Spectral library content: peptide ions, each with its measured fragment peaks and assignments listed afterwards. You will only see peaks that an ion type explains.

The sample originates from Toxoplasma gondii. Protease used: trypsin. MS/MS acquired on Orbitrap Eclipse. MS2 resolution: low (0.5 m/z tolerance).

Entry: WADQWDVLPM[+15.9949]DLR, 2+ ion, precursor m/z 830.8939
175.2 (15) [y1]
230.1 (24) [a2]
258.1 (20) [b2]
288.2 (50) [y2]
373.2 (24) [b3]
430.2 (9) [y7²⁺]
484.2 (22) [b4-NH3]
501.3 (24) [b4]
647.4 (100) [y5]
648.4 (52) [y5 M+1]
659.4 (9) [a5]
670.4 (11) [b5-NH3]
687.4 (10) [b5]
760.5 (49) [y6]
761.5 (27) [y6 M+1]
802.4 (10) [b6]
859.5 (30) [y7]
860.5 (14) [y7 M+1]
974.5 (55) [y8]
975.6 (41) [y8 M+1]
1160.7 (35) [y9]
1161.7 (29) [y9 M+1]
1288.8 (16) [y10]
1289.9 (11) [y10 M+1]
1403.9 (13) [y11]
1404.8 (13) [y11 M+1]
Probability: 99%

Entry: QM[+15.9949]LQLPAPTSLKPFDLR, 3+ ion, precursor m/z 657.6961
120.0 (15) [F immonium]
175.1 (13) [y1]
259.1 (31) [b2-NH3 or b4²⁺]
276.1 (12) [b2]
288.2 (84) [y2]
372.2 (27) [b3-NH3]
500.3 (24) [b4-NH3]
587.6 (100) [y10²⁺]
612.4 (26) [b5-H2O]
630.4 (28) [b5]
647.4 (42) [y5]
648.4 (21) [y5 M+1]
652.0 (25) [precursor-H2O³⁺]
671.7 (99) [y12²⁺]
728.2 (37) [y13²⁺]
775.5 (22) [y6]
833.7 (17) [b15-H2O²⁺]
848.9 (17) [y15²⁺]
888.6 (15) [y7]
1173.8 (17) [y10]
1341.8 (18) [y12]
Probability: 99%

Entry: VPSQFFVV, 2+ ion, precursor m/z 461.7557
118.1 (92) [y1]
120.1 (100) [F immonium]
169.1 (7) [a2]
197.2 (8) [b2]
199.2 (5) [y2-H2O]
217.2 (19) [y2]
394.4 (12) [b4-H2O]
412.3 (28) [b4]
413.3 (6) [b4 M+1]
531.4 (21) [a5]
541.4 (7) [b5-H2O]
559.4 (63) [b5]
560.4 (21) [b5 M+1]
678.4 (30) [a6]
688.5 (11) [b6-H2O]
706.5 (41) [b6]
707.5 (18) [b6 M+1]
Probability: 98%